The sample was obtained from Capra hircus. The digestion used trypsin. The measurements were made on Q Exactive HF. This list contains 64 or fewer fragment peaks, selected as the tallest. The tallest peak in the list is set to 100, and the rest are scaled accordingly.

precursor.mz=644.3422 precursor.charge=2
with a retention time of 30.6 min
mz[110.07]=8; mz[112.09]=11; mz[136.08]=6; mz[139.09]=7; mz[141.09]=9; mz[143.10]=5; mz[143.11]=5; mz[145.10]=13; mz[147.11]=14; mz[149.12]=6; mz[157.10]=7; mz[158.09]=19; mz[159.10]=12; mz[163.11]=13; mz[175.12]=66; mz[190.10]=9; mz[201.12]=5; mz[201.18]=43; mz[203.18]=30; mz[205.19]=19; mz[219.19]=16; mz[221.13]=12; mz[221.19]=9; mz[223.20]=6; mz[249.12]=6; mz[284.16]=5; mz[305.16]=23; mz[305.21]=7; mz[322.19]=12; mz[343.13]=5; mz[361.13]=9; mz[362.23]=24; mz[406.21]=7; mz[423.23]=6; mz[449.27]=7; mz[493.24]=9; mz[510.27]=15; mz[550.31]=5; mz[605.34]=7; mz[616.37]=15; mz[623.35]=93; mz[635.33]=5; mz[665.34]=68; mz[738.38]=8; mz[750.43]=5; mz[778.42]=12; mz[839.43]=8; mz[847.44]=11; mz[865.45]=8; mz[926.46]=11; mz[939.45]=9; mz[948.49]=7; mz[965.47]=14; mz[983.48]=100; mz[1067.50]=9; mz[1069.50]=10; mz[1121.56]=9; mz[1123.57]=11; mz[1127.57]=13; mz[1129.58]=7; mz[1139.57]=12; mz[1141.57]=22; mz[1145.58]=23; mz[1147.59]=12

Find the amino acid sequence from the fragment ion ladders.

Precursor neutral mass is 1286.670 Da (m/z 644.3422, charge state 2+).

y ions read from the C-terminal end; the starting point is water plus a proton (19.018):
y1 175.12: +156.10 = R
y2 322.19: +147.07 = F
y3 423.23: +101.04 = T
y4 510.27: +87.04 = S
y5 623.35: +113.08 = L/I
y6 738.38: +115.03 = D
y7 839.43: +101.05 = T
y8 926.46: +87.03 = S
Subtract the last y ion from the whole peptide (MH+): 361.22 = G with the terminal +304.21

b series, N-terminal end first, starting from the mass of a proton (1.007):
b1 362.23: +361.22 = G with the terminal +304.21
b2 449.27: +87.04 = S
b3 550.31: +101.04 = T
b4 665.34: +115.03 = D
b5 778.42: +113.08 = L/I
b6 865.45: +87.03 = S
Remaining mass between the last b ion and MH+ - H2O: 404.22 = a gap of unknown composition

Assigned peptide (+304.21)-GSTDISTFR, theoretical mass 1286.677 Da. The mass differences alone cannot distinguish L from I.

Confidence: almost certain, 99%
Ions assigned:
* 623.35 = y5
* 665.34 = b4
* 175.12 = y1
* 362.23 = b1
* 305.16 = y2-NH3
* 158.09 = y1-NH3
* 510.27 = y4
* 778.42 = b5
* 221.13 = int. TF-CO
* 322.19 = y2
* 847.44 = b6-H2O
* 926.46 = y8
* 112.09 = imm. R-NH3
* 493.24 = y4-NH3
* 738.38 = y6
* 865.45 = b6
* 839.43 = y7
* 449.27 = b2
* 948.49 = b7-H2O
* 605.34 = y5-H2O
* 406.21 = y3-NH3
* 249.12 = int. TF
* 423.23 = y3
* 550.31 = b3
* 635.33 = p-H2O 2+
* 201.12 = int. IS
* 750.43 = a5